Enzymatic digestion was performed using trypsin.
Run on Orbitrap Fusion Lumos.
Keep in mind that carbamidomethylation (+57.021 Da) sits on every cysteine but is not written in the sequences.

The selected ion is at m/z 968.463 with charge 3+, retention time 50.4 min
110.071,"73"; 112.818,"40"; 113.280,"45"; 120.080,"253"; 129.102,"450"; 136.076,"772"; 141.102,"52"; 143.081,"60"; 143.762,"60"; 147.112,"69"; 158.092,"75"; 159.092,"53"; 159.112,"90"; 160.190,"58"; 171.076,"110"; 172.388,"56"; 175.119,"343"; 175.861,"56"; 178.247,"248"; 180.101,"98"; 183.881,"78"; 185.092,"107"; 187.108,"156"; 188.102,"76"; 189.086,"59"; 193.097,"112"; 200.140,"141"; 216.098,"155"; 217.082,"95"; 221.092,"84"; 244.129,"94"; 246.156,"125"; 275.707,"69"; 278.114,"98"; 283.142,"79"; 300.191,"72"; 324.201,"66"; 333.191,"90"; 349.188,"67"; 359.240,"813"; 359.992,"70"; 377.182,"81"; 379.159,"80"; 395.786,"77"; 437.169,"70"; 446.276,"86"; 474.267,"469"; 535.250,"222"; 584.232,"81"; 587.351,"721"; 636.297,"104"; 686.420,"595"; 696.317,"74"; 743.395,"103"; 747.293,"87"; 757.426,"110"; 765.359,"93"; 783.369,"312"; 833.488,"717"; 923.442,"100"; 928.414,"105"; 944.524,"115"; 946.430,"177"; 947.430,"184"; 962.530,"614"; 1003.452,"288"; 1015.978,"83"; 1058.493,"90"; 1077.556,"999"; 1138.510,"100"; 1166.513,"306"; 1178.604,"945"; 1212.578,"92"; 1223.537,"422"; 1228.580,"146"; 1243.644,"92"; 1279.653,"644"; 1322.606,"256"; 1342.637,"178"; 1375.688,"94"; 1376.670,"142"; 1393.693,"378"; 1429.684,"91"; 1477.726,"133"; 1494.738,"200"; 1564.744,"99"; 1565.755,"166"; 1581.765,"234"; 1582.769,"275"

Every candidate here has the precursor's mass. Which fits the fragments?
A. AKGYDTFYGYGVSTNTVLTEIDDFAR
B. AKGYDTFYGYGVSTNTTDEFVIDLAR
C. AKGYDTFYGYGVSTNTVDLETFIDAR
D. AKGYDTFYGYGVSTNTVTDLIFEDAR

Result: B, AKGYDTFYGYGVSTNTTDEFVIDLAR. Matched b and y ions: 16 for A, 23 for B, 17 for C and 16 for D.

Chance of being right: 0.99
Peak labels:
120.080 → b3-H2O++
136.076 → Imm-Y
158.092 → y1-NH3
171.076 → int(ST-H2O)
175.119 → y1
188.102 → int(TN-CO)
189.086 → int(ST)
193.097 → int(GY-CO)
200.140 → b2
216.098 → int(TN)
217.082 → int(DT)
221.092 → int(GY)
244.129 → int(GVS)
246.156 → y2
278.114 → int(GYG)
349.188 → int(KGY)
359.240 → y3
377.182 → int(GYGV)
437.169 → int(GYDT)
474.267 → y4
535.250 → b5
587.351 → y5
636.297 → b6
686.420 → y6
696.317 → b13-H2O++
765.359 → b7-H2O
783.369 → b7
833.488 → y7
928.414 → b8-H2O
944.524 → y8-H2O
946.430 → b8
947.430 → b8 M+1
962.530 → y8
1003.452 → b9
1077.556 → y9
1166.513 → b10
1178.604 → y10
1223.537 → b11
1279.653 → y11
1322.606 → b12
1375.688 → y12-H2O
1376.670 → y12-NH3
1393.693 → y12
1477.726 → y13-NH3
1494.738 → y13
1564.744 → y14-NH3
1565.755 → y14-NH3 M+1
1581.765 → y14
1582.769 → y14 M+1
Apparently also in the isolation window: SVLM(ox)GFGLESNAIHSPNENMPVDLWK/3 at m/z 967.80, with y1 147.112, b2 187.108, b3 300.191, y2 333.191, y3 446.276, y6 757.426, y11 1342.637, y12 1429.684